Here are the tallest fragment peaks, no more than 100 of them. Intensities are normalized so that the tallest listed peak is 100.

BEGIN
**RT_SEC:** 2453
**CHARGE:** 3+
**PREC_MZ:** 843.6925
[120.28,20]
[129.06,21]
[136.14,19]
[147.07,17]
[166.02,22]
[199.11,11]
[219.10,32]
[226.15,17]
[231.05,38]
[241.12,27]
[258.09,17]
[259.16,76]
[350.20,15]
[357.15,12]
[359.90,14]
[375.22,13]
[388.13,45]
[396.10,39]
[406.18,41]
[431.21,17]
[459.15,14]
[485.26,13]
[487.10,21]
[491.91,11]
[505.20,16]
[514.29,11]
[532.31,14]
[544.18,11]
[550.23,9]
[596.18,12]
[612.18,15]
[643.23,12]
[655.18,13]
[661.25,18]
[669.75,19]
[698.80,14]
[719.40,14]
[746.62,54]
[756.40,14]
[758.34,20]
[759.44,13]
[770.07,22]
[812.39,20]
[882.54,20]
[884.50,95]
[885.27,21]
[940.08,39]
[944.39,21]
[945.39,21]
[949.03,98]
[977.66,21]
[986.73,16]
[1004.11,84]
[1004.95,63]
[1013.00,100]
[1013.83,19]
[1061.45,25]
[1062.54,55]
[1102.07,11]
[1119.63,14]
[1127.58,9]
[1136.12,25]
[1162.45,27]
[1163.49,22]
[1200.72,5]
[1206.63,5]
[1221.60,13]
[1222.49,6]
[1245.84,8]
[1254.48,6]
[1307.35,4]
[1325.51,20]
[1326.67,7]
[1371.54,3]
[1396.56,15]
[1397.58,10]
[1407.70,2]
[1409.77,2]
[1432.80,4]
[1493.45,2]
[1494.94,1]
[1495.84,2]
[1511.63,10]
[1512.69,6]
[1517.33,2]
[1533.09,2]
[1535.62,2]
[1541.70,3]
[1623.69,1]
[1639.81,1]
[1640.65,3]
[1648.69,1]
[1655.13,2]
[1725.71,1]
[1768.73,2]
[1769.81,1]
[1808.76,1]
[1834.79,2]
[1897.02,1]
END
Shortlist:
* EEFVQEGAQDAYTYKDRDDYS 99%
Modified residues: none | Elemental formula: C109H153N27O43 | Precursor mass error: -2.3 ppm | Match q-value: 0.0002 | Protein: Vesicular glutamate transporter 2 (Slc17a6, Q8BLE7) | Taxon: Mus musculus | Stretches of unproven order: G7-A8, Y14-D16, R17-S21
Ions assigned: immonium Y 136.14; a2 231.05; b2-H2O 241.12; b2 259.16; b3-H2O 388.13; b3 406.18; b4 505.20; y5 655.18; y11^2 698.80; y12^2 756.40; y15^2 884.50; y16-H2O^2 940.08; y16^2 949.03; y17-H2O^2 1004.11; y17^2 1013.00; y8 1061.45; y18^2 1062.54; y19^2 1136.12; y9 1162.45; y9 M+1 1163.49; y20^2 1200.72; y10 1325.51; y10 M+1 1326.67; y11 1396.56; y11 M+1 1397.58; y12 1511.63; y12 M+1 1512.69; y13 1639.81

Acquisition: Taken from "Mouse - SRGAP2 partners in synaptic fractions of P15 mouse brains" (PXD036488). Source species: Mus musculus. Sample details: strain: Swiss; material: brain synaptic membrane fraction; time: postnatal day 15; extract: co-immunoprecipitation, on-bead tryptic digest. Digestion enzyme: trypsin. Spectra were acquired by HCD fragmentation; the instrument was Orbitrap Fusion. Fragments were measured at unit resolution, so match them within 0.5 m/z.